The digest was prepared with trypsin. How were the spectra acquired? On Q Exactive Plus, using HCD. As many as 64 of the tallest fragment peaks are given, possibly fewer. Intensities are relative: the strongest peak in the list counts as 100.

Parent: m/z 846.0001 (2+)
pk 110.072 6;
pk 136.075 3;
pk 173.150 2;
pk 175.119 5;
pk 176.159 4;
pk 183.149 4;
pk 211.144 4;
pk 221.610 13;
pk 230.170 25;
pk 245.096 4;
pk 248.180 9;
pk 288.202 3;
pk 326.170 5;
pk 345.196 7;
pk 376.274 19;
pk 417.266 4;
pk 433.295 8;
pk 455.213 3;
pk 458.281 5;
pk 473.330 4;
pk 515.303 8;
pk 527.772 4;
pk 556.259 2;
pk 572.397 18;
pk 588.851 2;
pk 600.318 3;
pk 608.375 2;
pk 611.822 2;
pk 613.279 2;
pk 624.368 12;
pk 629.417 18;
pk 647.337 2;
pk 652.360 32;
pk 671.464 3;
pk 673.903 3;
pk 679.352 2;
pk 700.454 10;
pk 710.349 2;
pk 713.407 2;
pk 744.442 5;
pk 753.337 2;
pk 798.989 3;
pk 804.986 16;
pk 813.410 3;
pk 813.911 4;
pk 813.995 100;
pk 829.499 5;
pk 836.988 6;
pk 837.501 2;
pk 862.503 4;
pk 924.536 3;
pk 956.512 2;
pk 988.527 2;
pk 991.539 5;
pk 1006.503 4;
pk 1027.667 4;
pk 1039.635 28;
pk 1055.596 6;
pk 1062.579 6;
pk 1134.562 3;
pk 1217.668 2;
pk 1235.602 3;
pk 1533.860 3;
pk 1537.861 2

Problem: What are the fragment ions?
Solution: 376.274 = y1, 433.295 = y2, 629.417 = y4, 700.454 = y5, 829.499 = y6, 1039.635 = y8, 588.851 = y9++, 673.903 = y11++, 345.196 = b1, 458.281 = b2, 515.303 = b3, 652.360 = b4, 862.503 = b6, 991.539 = b7, 1062.579 = b8, 624.368 = a4, 836.988 = parent-H2O++, 110.072 = imm(H), 230.170 = cleaved tag

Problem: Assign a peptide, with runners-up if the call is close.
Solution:
#1 (tmt)-DLGHPIQ(deam)APVGK(tmt) (near certain)

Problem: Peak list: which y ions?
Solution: y1, y2, y4, y5, y6, y8, y9 and y11.

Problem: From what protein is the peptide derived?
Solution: ATP synthase subunit beta (atpD, A0A6P1ZNR4), residues 77 to 88.

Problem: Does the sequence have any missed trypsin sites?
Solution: Count: 0.

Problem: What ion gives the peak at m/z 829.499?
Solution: m/z 829.499 is labelled y6, which refers to the last 6 residues (QAPVGK), charge 1+.